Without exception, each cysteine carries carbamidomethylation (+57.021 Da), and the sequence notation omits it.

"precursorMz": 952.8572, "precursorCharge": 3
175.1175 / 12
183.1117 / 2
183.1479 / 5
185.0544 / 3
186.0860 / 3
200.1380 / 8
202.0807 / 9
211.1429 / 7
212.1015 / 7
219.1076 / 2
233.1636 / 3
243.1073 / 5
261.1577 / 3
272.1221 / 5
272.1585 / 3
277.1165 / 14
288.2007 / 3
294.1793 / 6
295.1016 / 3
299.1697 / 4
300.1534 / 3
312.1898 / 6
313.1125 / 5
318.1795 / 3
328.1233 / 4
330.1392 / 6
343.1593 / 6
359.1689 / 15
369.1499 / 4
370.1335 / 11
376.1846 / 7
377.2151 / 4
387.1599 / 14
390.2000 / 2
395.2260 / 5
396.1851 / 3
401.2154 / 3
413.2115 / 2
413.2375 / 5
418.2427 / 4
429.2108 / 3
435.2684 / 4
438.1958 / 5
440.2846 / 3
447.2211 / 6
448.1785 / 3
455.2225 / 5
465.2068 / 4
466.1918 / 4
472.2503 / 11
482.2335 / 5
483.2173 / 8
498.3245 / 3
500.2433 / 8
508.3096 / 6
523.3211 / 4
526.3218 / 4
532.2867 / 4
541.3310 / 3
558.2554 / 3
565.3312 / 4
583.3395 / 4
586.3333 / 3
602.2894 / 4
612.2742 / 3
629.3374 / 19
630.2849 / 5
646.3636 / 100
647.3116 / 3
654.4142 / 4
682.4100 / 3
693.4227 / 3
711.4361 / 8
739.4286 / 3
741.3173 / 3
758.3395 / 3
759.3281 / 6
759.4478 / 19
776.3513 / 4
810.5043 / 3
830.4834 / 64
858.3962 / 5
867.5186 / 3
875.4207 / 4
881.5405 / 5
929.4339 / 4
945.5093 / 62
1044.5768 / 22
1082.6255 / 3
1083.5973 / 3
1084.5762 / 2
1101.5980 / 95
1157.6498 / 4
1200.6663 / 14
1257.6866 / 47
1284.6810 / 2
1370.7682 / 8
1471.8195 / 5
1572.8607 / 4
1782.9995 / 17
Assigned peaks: y1 (175.12) | int. PL-CO (183.15) | b2-NH3 (185.05) | int. QG (186.09) | int. AK (200.14) | b2 (202.08) | int. PL (211.14) | int. PN (212.10) | int. LF-CO (233.16) | int. NQ (243.11) | int. LF (261.16) | int. GVD (272.12) | int. TLG (272.16) | int. FE (277.12) | y2 (288.20) | int. PLT-H2O (294.18) | int. QGL (299.17) | int. EVA (300.15) | int. PLT (312.19) | b3-NH3 (313.11) | int. GLF (318.18) | b3 (330.14) | int. GVDA (343.16) | int. PNF (359.17) | b4-H2O (369.15) | b4-NH3 (370.13) | int. FEV (376.18) | b4 (387.16) | int. LFE (390.20) | int. NQGL (413.21) | int. PLTT (413.24) | y3-NH3 (418.24) | y3 (435.27) | int. KPLT (440.28) | int. GLFE (447.22) | a5 (472.25) | b5-H2O (482.23) | b5-NH3 (483.22) | b5 (500.24) | int. PLTTL (526.32) | y4-NH3 (532.29) | int. PLTTLG (583.34) | y5-NH3 (629.34) | b6-NH3 (630.28) | y5 (646.36) | b6 (647.31) | b7-H2O (758.34) | b7-NH3 (759.33) | y6 (759.45) | b7 (776.35) | y7 (830.48) | b8-NH3 (858.40) | b8 (875.42) | b9-NH3 (929.43) | y8 (945.51) | y9 (1044.58) | y10-H2O (1083.60) | y10-NH3 (1084.58) | y10 (1101.60) | y11 (1200.67) | y12 (1257.69) | b12 (1284.68) | y13 (1370.77) | y14 (1471.82) | y15 (1572.86) | y17 (1783.00)
Sequences that fit: {"SNQGLFEVAKPLTTLGVGVDAIPNFIR": "99%"}
Mods: none | Chemical formula: C130H210N34O38 | Calculated mass: 2855.5545 Da | Mass error: -1.7 ppm | Intensity explained: 86% | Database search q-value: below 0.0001 | From protein: Conserved protein/domain typically associated with flavoprotein oxygenase DIM6/NTAB family-like protein (Fjoh_1593, A5FJK1) | Protein positions: 194-220 | Protein's organism: Flavobacterium johnsoniae | Order not shown by the fragments: S1-N2, A9-K10, P11-L12, P23-N24

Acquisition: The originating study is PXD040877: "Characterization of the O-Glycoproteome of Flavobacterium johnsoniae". Sampled organism(s): Flavobacterium johnsoniae UW101. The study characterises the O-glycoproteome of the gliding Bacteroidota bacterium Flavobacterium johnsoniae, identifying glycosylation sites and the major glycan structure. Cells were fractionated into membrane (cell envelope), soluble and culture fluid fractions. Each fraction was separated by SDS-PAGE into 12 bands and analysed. The proteins underwent trypsin digestion. Instrument: Orbitrap Fusion Lumos.